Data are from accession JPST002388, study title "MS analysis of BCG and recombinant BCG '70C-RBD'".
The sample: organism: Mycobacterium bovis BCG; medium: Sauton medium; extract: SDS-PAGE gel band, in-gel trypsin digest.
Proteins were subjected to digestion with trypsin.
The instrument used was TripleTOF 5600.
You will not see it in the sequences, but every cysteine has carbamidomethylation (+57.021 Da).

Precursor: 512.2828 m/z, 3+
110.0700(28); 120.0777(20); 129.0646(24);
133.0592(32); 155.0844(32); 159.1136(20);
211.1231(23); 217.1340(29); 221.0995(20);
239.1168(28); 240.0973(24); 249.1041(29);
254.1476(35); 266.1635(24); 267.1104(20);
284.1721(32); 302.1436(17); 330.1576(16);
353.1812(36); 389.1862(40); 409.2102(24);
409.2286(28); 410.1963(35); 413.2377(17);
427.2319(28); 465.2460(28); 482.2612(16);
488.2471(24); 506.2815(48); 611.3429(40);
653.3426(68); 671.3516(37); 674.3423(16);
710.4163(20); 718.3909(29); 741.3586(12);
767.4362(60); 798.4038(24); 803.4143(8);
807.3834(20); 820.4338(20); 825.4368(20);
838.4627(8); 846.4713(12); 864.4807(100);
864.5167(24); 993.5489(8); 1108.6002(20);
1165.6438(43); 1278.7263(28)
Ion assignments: [(110.0700, "imm. H"), (239.1168, "b2-H2O"), (240.0973, "b2-NH3"), (254.1476, "internal PGV"), (267.1104, "internal EH"), (284.1721, "y2"), (353.1812, "b3-NH3"), (410.1963, "b4-NH3"), (427.2319, "b4"), (465.2460, "internal VVEH"), (506.2815, "y9^2"), (611.3429, "y5"), (653.3426, "b6-H2O"), (671.3516, "b6"), (710.4163, "y6"), (767.4362, "y7"), (825.4368, "b8"), (846.4713, "y8-H2O"), (864.4807, "y8"), (993.5489, "y9-H2O"), (1108.6002, "y10"), (1165.6438, "y11"), (1278.7263, "y12")]
Candidate: QQLGPFPGVVVEHK [99%]
Chemical formula: C71H111N19O19 | Mass error: -2.5 ppm | Intensity explained: 57% | Bond coverage: 9 of 13 | Observed mass: 1533.827 Da | Stretches of unproven order: V10-E12, H13-K14